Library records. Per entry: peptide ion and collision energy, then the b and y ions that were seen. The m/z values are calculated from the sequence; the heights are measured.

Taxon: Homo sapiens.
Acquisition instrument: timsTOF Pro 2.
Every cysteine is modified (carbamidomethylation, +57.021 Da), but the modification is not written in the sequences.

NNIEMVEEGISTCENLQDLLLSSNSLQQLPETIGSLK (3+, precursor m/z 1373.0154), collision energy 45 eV
229.09: 100 b2
404.25: 10 y4
618.38: 66 y6
830.37: 26 b7
844.48: 76 y8
957.56: 63 y9
1085.62: 47 y10
1129.52: 42 b10
1317.60: 46 b12
1644.34: 94 y30 2+

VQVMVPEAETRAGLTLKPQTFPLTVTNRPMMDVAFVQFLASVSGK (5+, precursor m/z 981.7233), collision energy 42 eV
327.20: 51 b3
390.23: 74 y4
458.24: 73 b4
477.27: 50 y5
548.30: 46 y6
557.31: 36 b5
591.83: 57 y11 2+
627.35: 46 y12 2+
661.39: 55 y7
808.46: 51 y8
854.44: 54 b8
865.44: 27 y16 2+
912.51: 40 b17 2+
936.51: 38 y9
983.49: 100 b9
1035.58: 41 y10
1049.03: 49 y19 2+
1099.56: 41 y20 2+
1182.65: 28 y11
1240.64: 48 b11

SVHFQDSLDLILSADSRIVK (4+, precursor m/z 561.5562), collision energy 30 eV
324.17: 79 b3
494.79: 92 y9 2+
551.33: 100 y10 2+
571.78: 87 b10 2+
602.40: 50 y5
665.39: 83 y12 2+
714.32: 8 b6
717.43: 49 y6
788.46: 68 y7
801.35: 58 b7
875.49: 45 y8
988.58: 45 y9
1029.46: 31 b9

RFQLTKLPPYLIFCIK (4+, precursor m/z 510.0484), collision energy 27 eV
492.80: 33 b8 2+
541.33: 100 b9 2+
567.30: 27 y4
622.86: 69 b10 2+
646.37: 24 b5
680.38: 42 y5
774.46: 8 b6
793.46: 10 y6
887.55: 12 b7
1244.71: 15 b10

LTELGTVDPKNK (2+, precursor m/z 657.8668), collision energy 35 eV
261.16: 55 y2
344.18: 21 b3
389.25: 36 y3
457.27: 10 b4
486.30: 100 y4
514.29: 35 b5
601.33: 43 y5
615.33: 20 b6
700.40: 27 y6
714.40: 11 b7
801.45: 61 y7
829.43: 24 b8
858.47: 62 y8
926.48: 29 b9
971.55: 23 y9
1100.59: 27 y10

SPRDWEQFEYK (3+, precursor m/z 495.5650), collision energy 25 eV
310.18: 62 y2
321.65: 77 b5 2+
386.17: 70 b6 2+
439.22: 36 y3
450.20: 79 b7 2+
456.22: 45 b4
586.29: 62 y4
642.30: 77 b5
650.80: 72 y9 2+
699.33: 70 y10 2+
714.35: 24 y5
771.34: 100 b6
843.39: 28 y6
899.40: 29 b7
1029.47: 6 y7
1144.49: 5 y8

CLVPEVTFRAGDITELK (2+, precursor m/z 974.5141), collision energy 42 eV
274.12: 86 b2
373.19: 55 b3
603.37: 100 y5
698.35: 93 b6
946.47: 95 b8
1250.67: 32 y11
1345.66: 8 b12
1575.84: 43 y14

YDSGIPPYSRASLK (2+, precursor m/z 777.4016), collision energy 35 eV
279.10: 60 b2
423.15: 52 b4
536.24: 40 b5
633.29: 64 b6
661.40: 7 y6
824.46: 53 y7
921.52: 33 y8
1018.57: 100 y9
1407.69: 26 b13

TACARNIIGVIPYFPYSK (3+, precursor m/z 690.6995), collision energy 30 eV
333.12: 40 b3
394.20: 55 b7 2+
451.23: 8 y7 2+
479.25: 57 b9 2+
494.26: 32 y4
507.77: 34 y8 2+
528.78: 52 b10 2+
585.33: 5 b11 2+
641.33: 10 y5
674.30: 39 b6
787.39: 22 b7
804.39: 25 y6
869.49: 10 y15 2+
900.47: 61 b8
901.45: 100 y7
949.50: 23 y16 2+
957.49: 27 b9
1014.53: 15 y8
1056.56: 36 b10
1169.65: 27 b11
1170.62: 15 y10

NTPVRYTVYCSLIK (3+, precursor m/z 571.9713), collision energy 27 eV
392.21: 24 y6 2+
460.31: 24 y4
620.34: 22 y5
651.85: 16 y10 2+
701.38: 17 y11 2+
727.86: 19 b12 2+
731.38: 19 b6
749.91: 100 y12 2+
783.41: 39 y6
784.40: 13 b13 2+
800.43: 17 y13 2+
832.43: 12 b7
882.48: 10 y7
931.50: 14 b8
983.52: 16 y8

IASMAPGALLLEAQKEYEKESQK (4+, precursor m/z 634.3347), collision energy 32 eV
272.16: 63 b3
619.34: 51 y5
628.31: 74 b7
648.83: 100 y10 2+
684.34: 58 y11 2+
805.41: 94 y13 2+
918.49: 64 y15 2+
925.52: 64 b10
958.50: 85 b18 2+
982.52: 58 y17 2+
1031.05: 72 y18 2+
1066.57: 91 y19 2+